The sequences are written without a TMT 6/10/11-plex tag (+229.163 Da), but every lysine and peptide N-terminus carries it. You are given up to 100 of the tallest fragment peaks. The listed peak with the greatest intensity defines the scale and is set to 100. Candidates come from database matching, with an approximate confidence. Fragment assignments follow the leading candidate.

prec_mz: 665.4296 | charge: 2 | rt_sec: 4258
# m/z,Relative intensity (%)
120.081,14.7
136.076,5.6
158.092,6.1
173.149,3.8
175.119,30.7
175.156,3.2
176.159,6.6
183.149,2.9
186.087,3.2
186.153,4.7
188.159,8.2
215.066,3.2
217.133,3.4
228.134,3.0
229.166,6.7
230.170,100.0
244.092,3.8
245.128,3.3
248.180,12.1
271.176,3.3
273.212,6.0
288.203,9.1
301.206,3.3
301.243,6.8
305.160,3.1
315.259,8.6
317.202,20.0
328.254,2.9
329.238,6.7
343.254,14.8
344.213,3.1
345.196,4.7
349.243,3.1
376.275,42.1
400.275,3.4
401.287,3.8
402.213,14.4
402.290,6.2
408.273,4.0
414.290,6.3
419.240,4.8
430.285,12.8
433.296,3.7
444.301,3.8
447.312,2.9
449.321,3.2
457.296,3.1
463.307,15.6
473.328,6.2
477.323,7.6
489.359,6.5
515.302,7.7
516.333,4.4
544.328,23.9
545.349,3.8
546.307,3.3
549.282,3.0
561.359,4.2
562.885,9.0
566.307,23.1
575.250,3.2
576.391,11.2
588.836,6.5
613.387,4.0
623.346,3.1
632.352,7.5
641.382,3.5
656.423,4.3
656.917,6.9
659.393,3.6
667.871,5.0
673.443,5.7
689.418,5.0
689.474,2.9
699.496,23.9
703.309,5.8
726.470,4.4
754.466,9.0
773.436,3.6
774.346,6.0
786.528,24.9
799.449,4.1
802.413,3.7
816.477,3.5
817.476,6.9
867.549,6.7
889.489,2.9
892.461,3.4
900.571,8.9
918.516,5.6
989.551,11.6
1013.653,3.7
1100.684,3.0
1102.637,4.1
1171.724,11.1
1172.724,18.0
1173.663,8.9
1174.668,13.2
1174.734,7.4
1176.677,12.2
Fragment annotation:
| m/z | ion |
|---|---|
| 230.170 | cleaved tag |
| 317.202 | b1 |
| 376.275 | y1 |
| 402.290 | a2 |
| 430.285 | b2 |
| 463.307 | y2 |
| 516.333 | a3 |
| 544.328 | b3 |
| 576.391 | y3 |
| 613.387 | a4 |
| 641.382 | b4 |
| 656.423 | p-H2O²⁺ |
| 656.917 | p-NH3²⁺ |
| 689.474 | y4 |
| 726.470 | a5 |
| 754.466 | b5 |
| 786.528 | y5 |
| 867.549 | b6 |
| 900.571 | y6 |
| 1013.653 | y7 |
Possible peptides:
1. SINPLLSK (99%)
Monoisotopic mass: 1328.8433 Da
Precursor mass error: +1.0 ppm
Bond coverage: 7 of 7
Source protein: ATP-dependent RNA helicase (cg5800, Q9VX34)
Position in protein: 556-563
Precursor neutral mass: 1328.845 Da
Stretches of unproven order: none

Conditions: The analysed material came from Drosophila melanogaster. The sample: run type: fraction series; strain: w1118; material: thorax (skeletal muscle), male; mixed conditions: age 1 week and 8 weeks; fraction: 10. Protease used: trypsin. Which instrument and fragmentation? Orbitrap Fusion and HCD.